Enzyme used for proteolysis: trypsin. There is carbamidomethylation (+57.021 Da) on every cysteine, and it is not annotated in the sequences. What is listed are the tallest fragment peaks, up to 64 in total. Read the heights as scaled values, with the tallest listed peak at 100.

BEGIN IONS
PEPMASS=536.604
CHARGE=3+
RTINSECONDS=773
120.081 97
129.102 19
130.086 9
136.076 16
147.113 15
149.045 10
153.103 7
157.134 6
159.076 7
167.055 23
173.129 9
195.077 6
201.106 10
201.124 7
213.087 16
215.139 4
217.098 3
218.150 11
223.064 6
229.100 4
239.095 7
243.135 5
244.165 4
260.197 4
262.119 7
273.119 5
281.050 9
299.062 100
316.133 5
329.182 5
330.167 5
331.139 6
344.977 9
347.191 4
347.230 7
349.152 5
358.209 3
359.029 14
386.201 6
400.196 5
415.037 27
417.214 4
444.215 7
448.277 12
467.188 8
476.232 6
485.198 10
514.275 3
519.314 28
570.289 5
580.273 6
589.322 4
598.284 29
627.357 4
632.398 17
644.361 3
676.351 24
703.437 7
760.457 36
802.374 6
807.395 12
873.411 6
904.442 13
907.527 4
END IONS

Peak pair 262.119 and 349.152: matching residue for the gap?
gap=87.033; residue=serine (S); residue mass=87.032

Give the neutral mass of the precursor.
The m/z less the proton mass (1.00728), all multiplied by 3, is 1606.790 Da.

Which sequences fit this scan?
1. FNSIEIPMSLEEAK | almost certain

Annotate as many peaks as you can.
Imm-F at 120.08 | y1-H2O at 129.10 | y1-NH3 at 130.09 | y1 at 147.11 | y2-NH3 at 201.12 | y2 at 218.15 | b2 at 262.12 | internal PMS at 316.13 | y3-H2O at 329.18 | y3-NH3 at 330.17 | b3-H2O at 331.14 | y3 at 347.19 | b3 at 349.15 | y8-NH3 2+ at 444.22 | y4 at 476.23 | y5 at 589.32 | y6 at 676.35 | y7 at 807.40 | y8 at 904.44

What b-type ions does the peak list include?
b2 and b3.